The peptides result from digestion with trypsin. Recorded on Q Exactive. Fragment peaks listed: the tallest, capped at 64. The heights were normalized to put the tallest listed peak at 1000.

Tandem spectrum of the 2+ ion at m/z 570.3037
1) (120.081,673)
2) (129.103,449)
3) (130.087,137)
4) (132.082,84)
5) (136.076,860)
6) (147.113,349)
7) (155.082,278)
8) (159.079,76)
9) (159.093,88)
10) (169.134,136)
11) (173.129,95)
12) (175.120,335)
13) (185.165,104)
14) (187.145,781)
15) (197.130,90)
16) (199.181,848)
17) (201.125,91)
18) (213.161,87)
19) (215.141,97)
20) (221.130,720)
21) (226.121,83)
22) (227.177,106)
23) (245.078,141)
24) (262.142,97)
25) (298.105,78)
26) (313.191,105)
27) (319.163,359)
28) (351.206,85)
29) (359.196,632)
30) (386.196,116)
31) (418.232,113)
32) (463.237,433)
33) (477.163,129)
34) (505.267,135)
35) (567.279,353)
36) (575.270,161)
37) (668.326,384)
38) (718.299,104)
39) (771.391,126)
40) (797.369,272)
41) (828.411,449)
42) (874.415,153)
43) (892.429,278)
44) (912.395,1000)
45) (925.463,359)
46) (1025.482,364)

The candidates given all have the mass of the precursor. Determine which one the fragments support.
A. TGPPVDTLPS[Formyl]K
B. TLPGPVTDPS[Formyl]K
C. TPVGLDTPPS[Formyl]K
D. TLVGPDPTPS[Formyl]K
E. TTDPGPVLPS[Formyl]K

The answer is B.

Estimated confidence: high
Marked peaks:
y1-H2O: 129.103
y1-NH3: 130.087
y1: 147.113
a2: 187.145
b2-H2O: 197.130
b2: 215.141
y2: 262.142
b4-H2O: 351.206
y3: 359.196
y7 2+: 386.196
y9 2+: 463.237
PGPVTD internal: 567.279
y5: 575.270
y7: 771.391
y8: 828.411
y9: 925.463